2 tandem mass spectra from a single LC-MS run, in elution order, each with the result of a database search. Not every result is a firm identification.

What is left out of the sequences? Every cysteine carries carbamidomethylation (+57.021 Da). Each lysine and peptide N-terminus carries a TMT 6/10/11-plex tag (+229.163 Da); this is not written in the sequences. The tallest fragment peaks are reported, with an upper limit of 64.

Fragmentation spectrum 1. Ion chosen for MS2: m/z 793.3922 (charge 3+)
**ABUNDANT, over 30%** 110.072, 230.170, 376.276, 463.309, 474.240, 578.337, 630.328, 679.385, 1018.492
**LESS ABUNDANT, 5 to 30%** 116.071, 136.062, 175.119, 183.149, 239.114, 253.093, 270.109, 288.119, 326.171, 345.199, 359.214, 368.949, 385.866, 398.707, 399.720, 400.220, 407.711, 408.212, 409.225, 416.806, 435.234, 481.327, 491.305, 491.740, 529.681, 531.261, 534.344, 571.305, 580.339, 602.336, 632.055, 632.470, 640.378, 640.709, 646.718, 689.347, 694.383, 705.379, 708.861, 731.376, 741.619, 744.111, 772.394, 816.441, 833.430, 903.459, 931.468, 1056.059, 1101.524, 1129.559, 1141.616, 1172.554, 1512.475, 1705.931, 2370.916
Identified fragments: y1 +K 376.276; y2 +D 491.305; y3 +S 578.337; y4 +T 679.385; y5 +H 816.441; y6 +D 931.468; y8 +PL 1141.616; y8^2 571.305; b1 +E 359.214; b2 +N(deam) 474.240; b3 +G 531.261; b4 +V 630.328; b5 +T 731.376; b7 +TA 903.459; b8 +D 1018.492; y5-18^2 399.720; b9-64 1101.524; a4 602.336; internal HT 239.114; internal DH 253.093; internal TAD-18 270.109; internal TAD 288.119; internal PLD 326.171; imm H 110.072; cleaved tag 230.170; y5-18^2 M+1 400.220
Assignment: EN(deam)GVTTADM(ox)APLDHTSDK picked at isotope +1
Assignment confidence: 0.80

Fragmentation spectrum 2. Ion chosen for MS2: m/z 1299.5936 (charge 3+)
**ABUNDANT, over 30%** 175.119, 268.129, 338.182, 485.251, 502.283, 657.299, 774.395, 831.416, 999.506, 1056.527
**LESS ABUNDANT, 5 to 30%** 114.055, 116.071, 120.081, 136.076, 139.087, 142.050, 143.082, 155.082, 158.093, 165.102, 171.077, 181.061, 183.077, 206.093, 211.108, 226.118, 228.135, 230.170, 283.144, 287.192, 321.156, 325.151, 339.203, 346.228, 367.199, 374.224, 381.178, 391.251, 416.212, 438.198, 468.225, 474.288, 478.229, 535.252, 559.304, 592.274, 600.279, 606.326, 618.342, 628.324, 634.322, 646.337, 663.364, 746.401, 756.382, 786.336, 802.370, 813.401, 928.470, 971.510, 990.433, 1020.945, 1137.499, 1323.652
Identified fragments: y1 +R 175.119; y2 +Y 338.182; y3 +F 485.251; y4 +D 600.279; y5 +G 657.299; y6 +E 786.336; y8 +GF 990.433; y9 +F 1137.499; b1 +G 287.192; b2 +S 374.224; b3 +Q 502.283; b4 +G 559.304; b5 +S 646.337; b6 +Q 774.395; b7 +G 831.416; b8 +P 928.470; b9 +A 999.506; b10 +G 1056.527; b13 +PP(ox)G 1323.652; y1-17 158.093; y2-17 321.156; y3-17 468.225; b5-18 628.324; b6-18 756.382; b7-18 813.401; a2 346.228; a3 474.288; a5 618.342; a6 746.401; a9 971.510; internal P(ox)G-28 143.082; internal GP 155.082; internal P(ox)G 171.077; internal PP(ox) 211.108; internal GPA 226.118; internal GPP(ox) 268.129; internal GPP(ox)G 325.151; internal PP(ox)GV 367.199; internal P(ox)GPP(ox) 381.178; internal P(ox)GPP(ox)G 438.198; internal PP(ox)GPP(ox) 478.229; internal PP(ox)GPP(ox)G 535.252; imm F 120.081; imm Y 136.076; cleaved tag 230.170
Assignment: GSQGSQGPAGPP(ox)GPP(ox)GPP(ox)GPP(ox)GVSGGGYDFGFEGDFYR
Assignment confidence: 0.40

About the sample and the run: The sample analysed here came from Mus musculus. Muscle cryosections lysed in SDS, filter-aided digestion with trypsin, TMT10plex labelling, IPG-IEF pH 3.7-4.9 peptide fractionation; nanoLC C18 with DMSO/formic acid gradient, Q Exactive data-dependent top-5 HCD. The sample: strain: C57BL/6 background; material: tibialis anterior muscle; health: mixed: healthy and Duchenne muscular dystrophy models; time: 80 weeks of age; multiplexed genotypes: wild type, mdx, mdx52 (3 mice each); fraction: IEF fraction 10. Digestion enzyme: trypsin. Fragmentation: HCD; instrument: Q Exactive.